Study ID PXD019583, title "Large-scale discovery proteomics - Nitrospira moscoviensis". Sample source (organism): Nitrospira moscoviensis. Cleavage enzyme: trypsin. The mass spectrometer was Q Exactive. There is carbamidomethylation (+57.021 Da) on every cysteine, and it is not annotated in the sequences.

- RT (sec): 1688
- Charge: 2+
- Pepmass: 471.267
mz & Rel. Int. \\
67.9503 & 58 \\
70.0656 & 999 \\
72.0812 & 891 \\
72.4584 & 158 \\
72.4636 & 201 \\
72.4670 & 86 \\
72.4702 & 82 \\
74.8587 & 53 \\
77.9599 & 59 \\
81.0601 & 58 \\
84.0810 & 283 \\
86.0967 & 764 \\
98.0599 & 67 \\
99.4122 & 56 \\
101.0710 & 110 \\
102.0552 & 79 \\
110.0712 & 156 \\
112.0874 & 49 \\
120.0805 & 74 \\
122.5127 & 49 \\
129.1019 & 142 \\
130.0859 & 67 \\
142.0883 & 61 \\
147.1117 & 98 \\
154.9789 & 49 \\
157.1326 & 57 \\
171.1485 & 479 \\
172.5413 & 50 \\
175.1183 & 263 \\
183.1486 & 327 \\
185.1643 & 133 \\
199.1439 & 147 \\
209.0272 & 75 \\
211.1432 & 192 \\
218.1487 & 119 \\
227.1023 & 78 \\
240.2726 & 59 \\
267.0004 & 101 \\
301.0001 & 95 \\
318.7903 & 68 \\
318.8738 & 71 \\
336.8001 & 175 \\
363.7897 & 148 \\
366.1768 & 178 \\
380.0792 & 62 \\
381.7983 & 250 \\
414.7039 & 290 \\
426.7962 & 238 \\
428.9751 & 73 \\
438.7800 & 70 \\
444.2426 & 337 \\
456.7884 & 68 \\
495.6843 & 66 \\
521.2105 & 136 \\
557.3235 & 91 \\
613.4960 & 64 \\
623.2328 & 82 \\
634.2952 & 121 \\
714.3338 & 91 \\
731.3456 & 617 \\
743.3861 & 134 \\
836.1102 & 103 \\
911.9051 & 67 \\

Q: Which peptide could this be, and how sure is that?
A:
#1 VVADLPEAK: very high, 99%

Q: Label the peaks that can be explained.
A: immonium P = 70.0656, immonium V = 72.0812, immonium L/I = 86.0967, a2 = 171.1485, y4 = 444.2426, immonium K-NH3 = 84.0810, b2 = 199.1439, y1-H2O = 129.1019, y7 = 743.3861, y2 = 218.1487, y1 = 147.1117, y5 = 557.3235, immonium E = 102.0552, y1-NH3 = 130.0859

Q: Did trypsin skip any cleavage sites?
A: Missed sites: 0.

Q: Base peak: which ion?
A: The identity of the m/z 70.0656 peak is immonium P: the immonium ion of proline.

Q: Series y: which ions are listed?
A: y1, y2, y4, y5 and y7.

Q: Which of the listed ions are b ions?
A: b2.